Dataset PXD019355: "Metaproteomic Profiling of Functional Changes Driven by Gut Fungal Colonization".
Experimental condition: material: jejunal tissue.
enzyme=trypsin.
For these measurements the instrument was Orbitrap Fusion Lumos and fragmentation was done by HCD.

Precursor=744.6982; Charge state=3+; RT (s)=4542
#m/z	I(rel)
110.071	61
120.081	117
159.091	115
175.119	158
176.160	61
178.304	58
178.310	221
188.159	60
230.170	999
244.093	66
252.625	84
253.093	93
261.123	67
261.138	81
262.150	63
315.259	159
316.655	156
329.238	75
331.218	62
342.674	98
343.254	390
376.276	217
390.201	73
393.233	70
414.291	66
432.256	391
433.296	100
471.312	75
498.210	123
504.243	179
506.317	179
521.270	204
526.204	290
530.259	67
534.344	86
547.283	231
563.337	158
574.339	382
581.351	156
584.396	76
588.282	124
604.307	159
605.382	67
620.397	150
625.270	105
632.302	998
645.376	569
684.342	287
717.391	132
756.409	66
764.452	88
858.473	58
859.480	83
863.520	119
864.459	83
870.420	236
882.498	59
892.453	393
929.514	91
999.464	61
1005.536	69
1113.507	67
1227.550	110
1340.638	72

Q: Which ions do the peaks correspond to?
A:
  175.119 y1 +R
  262.150 y2 +S
  432.256 y4 +AV
  547.283 y5 +D
  684.342 y6 +H
  342.674 y6²⁺
  870.420 y7 +W
  999.464 y8 +E
  1113.507 y9 +N
  1227.550 y10 +N
  1340.638 y11 +I
  390.201 b1 +[+229.1629]-C[+57.0215]
  504.243 b2 +N
  632.302 b3 +Q
  892.453 b5 +IF
  1005.536 b6 +I
  530.259 y5-NH3
  604.307 a3
  864.459 a5
  110.071 immonium H
  120.081 immonium F
  159.091 immonium W
  230.170 intact tag

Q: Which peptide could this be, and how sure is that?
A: [+229.1629]-C[+57.0215]NQIFINNEWHDAVSR (confidence 99%)

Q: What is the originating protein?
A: Aldehyde dehydrogenase, mitochondrial (Aldh2, P47738), residues 38 to 53.